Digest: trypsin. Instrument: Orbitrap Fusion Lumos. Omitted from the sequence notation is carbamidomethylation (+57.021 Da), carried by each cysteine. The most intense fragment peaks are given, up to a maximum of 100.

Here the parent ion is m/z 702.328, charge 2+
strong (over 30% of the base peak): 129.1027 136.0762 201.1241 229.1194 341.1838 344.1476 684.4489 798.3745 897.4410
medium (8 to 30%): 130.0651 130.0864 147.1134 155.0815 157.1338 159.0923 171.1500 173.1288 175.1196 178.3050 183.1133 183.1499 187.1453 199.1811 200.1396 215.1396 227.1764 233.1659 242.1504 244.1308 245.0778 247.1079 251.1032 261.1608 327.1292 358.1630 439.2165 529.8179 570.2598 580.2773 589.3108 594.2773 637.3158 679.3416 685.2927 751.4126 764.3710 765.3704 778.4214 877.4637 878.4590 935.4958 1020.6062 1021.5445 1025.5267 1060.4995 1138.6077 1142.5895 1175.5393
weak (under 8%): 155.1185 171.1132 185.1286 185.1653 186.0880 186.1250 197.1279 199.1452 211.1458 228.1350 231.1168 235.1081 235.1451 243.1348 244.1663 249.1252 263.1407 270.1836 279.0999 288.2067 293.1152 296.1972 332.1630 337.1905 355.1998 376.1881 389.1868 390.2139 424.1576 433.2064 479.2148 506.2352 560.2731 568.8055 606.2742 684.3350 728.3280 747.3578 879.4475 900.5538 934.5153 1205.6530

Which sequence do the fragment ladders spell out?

The 2+ precursor ion, m/z 702.328, has neutral mass 1402.641 Da.

Reading from the C-terminal end, the y series starts at water plus a proton (19.018):
y1 147.1134: +128.0956 = K
y3 439.2165: +292.1031 = a gap (could be E + Y, in either order)
y4 570.2598: +131.0433 = M
y5 685.2927: +115.0329 = D
y6 798.3745: +113.0818 = L/I
y7 897.4410: +99.0665 = V
y8 1060.4995: +163.0585 = Y
y9 1175.5393: +115.0398 = D
Interval from the last y ion to the full peptide (MH+): 228.11 = a gap (could be D + L/I, or E + V, or M + P, in either order)

b series from the N-terminal end, starting value H+ (1.007):
b2 229.1194: +228.1121 = a gap (could be D + L/I, or E + V, or M + P, in either order)
b3 344.1476: +115.0282 = D
b5 606.2742: +262.1266 = a gap (could be V + Y, in either order)

Partial sequence: [gap 228.1121]DYVLDM[gap 292.1031]K. Any L could be I.

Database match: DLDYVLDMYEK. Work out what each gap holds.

228.1121: DL, 228.111 by calculation
292.1031: YE, 292.106 by calculation
Its calculated mass is 1402.633 Da, and the precursor gives 1402.641.

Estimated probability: 99%
Peak annotations:
y1-H2O 129.10
y1-NH3 130.09
immonium Y 136.08
y1 147.11
a2 201.12
b2 229.12
b3 344.15
int(MYE) 424.16
y3 439.22
y4 570.26
b5 606.27
y5 685.29
y6 798.37
y7 897.44
y8 1060.50
y9 1175.54